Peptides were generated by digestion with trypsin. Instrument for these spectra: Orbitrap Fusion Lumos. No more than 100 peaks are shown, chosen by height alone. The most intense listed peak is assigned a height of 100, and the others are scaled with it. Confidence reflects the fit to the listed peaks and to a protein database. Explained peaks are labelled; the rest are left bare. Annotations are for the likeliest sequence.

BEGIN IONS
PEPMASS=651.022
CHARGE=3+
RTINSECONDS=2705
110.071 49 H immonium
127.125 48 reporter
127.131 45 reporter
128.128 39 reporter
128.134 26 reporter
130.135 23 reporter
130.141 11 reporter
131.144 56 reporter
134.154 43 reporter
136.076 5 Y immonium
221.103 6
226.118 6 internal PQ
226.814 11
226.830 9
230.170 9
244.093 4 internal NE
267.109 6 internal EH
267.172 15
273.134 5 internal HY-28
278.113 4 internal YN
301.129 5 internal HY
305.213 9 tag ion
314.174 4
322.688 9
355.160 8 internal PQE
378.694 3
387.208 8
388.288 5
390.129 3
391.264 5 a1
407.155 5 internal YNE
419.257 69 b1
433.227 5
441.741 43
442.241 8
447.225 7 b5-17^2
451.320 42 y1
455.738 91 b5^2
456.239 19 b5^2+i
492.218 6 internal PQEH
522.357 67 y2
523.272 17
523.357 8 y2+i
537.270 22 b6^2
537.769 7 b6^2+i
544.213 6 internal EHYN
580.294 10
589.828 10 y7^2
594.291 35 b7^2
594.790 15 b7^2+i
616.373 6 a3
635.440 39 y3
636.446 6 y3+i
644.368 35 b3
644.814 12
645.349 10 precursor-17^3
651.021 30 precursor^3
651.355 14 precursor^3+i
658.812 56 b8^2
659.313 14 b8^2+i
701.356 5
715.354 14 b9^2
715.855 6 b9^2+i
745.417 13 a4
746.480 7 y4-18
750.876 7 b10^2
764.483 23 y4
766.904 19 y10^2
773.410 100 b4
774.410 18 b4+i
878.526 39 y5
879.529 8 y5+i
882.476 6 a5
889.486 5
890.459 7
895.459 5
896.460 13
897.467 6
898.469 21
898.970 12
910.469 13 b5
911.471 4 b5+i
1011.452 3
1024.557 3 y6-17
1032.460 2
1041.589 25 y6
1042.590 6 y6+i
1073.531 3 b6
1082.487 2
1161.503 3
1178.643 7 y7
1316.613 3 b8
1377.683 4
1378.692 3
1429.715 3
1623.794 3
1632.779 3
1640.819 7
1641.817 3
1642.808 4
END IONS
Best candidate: (+304.21)-NPQEHYNELAK(+304.21)
Confidence: near certain, 99%
Elemental formula: C74[13C]14H137N19[15N]4O26; Matched intensity: 82%; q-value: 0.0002; Measured neutral mass: 1950.044 Da; Order not fixed by the main ion series: P2-Q3